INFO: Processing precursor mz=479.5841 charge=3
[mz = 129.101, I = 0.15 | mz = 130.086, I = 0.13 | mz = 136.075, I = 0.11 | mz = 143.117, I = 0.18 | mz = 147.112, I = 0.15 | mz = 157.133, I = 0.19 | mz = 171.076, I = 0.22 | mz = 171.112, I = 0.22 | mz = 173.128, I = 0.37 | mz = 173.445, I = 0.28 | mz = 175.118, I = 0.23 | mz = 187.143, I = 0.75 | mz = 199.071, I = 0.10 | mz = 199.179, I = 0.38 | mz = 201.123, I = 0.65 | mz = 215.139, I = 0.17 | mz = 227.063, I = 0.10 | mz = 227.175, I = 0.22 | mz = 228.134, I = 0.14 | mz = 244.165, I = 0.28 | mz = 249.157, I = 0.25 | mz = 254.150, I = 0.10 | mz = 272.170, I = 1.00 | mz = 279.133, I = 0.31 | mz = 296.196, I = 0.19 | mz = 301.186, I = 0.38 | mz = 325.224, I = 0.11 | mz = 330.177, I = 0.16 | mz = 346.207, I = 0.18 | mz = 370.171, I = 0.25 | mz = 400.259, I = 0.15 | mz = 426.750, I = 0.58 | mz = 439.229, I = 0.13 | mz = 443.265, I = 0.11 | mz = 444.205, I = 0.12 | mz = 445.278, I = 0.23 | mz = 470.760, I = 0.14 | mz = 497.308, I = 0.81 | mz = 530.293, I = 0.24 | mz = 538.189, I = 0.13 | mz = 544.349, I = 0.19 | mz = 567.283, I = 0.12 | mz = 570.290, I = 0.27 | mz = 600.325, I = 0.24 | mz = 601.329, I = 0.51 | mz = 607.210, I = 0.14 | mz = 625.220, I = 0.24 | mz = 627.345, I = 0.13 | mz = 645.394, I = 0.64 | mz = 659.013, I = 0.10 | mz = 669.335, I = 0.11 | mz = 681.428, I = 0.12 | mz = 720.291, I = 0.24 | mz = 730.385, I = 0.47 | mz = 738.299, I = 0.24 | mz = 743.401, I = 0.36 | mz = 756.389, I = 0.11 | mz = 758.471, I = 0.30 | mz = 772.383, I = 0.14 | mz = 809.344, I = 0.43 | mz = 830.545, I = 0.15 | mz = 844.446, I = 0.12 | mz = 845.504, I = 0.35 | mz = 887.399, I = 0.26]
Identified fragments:
129.101: y1-H2O+
130.086: y1-NH3+
147.112: y1+
227.063: b2-H2O+
244.165: y2+
249.157: y5++
254.150: internal PVG
301.186: y3+
400.259: y4+
497.308: y5+
538.189: b5-H2O+
625.220: b6-H2O+
681.428: y7+
738.299: b7-H2O+
809.344: b8-H2O+
Hits:
1) EDSSHSLALPVGPK [0.90]
Formula: C62H101N17O22
Share of listed intensity explained: 22%
Bond coverage: 6 of 13
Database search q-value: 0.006
From protein: Junctional cadherin 5-associated protein (Jcad, Q5DTX6)
Protein positions: 1108-1121
Measured neutral mass: 1435.730 Da

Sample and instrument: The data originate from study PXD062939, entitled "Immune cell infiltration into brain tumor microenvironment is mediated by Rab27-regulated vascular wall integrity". The sample was taken from Mus musculus. Conditions of this sample: genotype: Rab27a/b double heterozygous; time: 3 months of age. Digestion protease: trypsin. The peptides were measured on Orbitrap Fusion.